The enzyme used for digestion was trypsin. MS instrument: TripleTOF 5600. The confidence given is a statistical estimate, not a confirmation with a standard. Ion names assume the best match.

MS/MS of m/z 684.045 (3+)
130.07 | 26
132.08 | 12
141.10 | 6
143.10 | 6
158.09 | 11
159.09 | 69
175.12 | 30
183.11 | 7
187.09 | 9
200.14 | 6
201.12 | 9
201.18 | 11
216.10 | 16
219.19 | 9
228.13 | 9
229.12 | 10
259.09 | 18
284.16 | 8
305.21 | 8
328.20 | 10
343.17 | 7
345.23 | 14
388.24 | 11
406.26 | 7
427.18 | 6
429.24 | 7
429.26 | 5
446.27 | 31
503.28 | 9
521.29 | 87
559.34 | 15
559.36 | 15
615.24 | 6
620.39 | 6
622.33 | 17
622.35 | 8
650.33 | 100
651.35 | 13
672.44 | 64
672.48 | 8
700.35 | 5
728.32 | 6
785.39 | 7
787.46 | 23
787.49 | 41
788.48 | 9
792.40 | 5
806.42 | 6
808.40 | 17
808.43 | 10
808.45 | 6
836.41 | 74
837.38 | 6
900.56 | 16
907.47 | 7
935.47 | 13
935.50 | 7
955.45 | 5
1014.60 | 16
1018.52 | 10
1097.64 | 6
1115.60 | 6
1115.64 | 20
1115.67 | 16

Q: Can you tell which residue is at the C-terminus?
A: R (arginine).

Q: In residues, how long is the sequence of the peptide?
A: Residues: 15.

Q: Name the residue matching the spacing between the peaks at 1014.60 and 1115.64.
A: A residue mass of 101.05, that of threonine (T), matches the observed gap of 101.04.

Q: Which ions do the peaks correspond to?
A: 175.12 is y1, 345.23 is y3, 446.27 is y4, 559.36 is y5, 672.44 is y6, 787.46 is y7, 900.56 is y8, 1014.60 is y9, 1115.64 is y10, 406.26 is b1, 521.29 is b2, 650.33 is b3, 836.41 is b4, 935.47 is b5, 158.09 is y1-NH3, 328.20 is y3-NH3, 429.24 is y4-NH3, 1097.64 is y10-H2O, 503.28 is b2-H2O, 1018.52 is b6-H2O, 622.33 is a3, 183.11 is internal-VT-H2O, 201.12 is internal-VT, 216.10 is internal-TN, 228.13 is internal-NL, 229.12 is internal-LD, 343.17 is internal-NLD, 159.09 is imm(W)

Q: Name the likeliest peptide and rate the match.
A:
* [iTRAQ8plex]-TDEWVTNLDLLTGLR: 0.99

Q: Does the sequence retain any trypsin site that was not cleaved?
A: Missed cleavages: none.

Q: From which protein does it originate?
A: Alpha-1,4 glucan phosphorylase (Ahy_A01g004455, A0A445EW60), residues 521 to 535.